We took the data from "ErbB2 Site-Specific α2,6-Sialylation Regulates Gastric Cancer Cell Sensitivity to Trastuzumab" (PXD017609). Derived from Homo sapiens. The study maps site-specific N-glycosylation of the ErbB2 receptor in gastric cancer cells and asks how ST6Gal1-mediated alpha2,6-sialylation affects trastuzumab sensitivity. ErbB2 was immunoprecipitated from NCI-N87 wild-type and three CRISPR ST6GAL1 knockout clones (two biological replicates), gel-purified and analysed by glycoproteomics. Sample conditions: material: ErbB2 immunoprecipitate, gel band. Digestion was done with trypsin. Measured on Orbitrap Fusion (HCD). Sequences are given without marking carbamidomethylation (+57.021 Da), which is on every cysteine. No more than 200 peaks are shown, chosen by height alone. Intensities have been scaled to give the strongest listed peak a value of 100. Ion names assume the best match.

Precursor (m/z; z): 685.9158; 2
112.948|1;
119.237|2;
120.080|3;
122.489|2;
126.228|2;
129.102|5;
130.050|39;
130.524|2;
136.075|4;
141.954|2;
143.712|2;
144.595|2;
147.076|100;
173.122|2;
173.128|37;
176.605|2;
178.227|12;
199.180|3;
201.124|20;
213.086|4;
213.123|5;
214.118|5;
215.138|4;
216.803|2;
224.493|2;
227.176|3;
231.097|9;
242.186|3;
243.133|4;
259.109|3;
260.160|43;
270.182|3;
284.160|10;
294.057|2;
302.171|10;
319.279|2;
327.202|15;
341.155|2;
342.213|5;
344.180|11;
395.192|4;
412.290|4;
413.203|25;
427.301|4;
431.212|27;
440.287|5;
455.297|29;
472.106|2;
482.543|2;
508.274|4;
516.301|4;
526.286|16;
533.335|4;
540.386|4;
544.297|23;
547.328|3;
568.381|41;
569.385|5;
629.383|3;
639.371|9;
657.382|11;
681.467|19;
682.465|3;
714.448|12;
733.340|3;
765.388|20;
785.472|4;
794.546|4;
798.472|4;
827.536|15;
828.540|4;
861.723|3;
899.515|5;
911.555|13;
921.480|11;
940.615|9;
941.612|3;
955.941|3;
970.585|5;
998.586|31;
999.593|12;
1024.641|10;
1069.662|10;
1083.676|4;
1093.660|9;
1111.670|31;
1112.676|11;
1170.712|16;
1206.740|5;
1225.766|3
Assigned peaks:
147.08 y1 +Q
260.16 y2 +I
714.45 y7
827.54 y8 +L
940.62 y9 +I
1069.66 y10 +E
1170.71 y11 +T
201.12 b2 +SL
302.17 b3 +T
431.21 b4 +E
544.30 b5 +I
657.38 b6 +L
785.47 b7 +K
899.52 b9 +GG
998.59 b10 +V
1111.67 b11 +L
130.05 y1-17
243.13 y2-17
284.16 b3-18
413.20 b4-18
526.29 b5-18
639.37 b6-18
1093.66 b11-18
547.33 b11-18^2
1206.74 b12-18
173.13 a2
516.30 a5
629.38 a6
970.59 a10
1083.68 a11
199.18 int. IL-28
213.09 int. TE-18
214.12 int. GGV
215.14 int. LT
227.18 int. IL
231.10 int. TE
242.19 int. LK
270.18 int. GVL
327.20 int. GGVL
342.21 int. KGGV
344.18 int. LTE
412.29 int. ILKG
828.54 y8 M+1
941.61 y9 M+1
999.59 b10 M+1
1112.68 b11 M+1
Candidate: SLTEILKGGVLIQ
Match confidence: 0.99
Mods: none
Chemical formula: C62H111N15O19
Monoisotopic mass: 1369.8181 Da
Matched intensity: 71%
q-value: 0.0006
Measured neutral mass: 1369.817 Da
Termini: one end was not made by the enzyme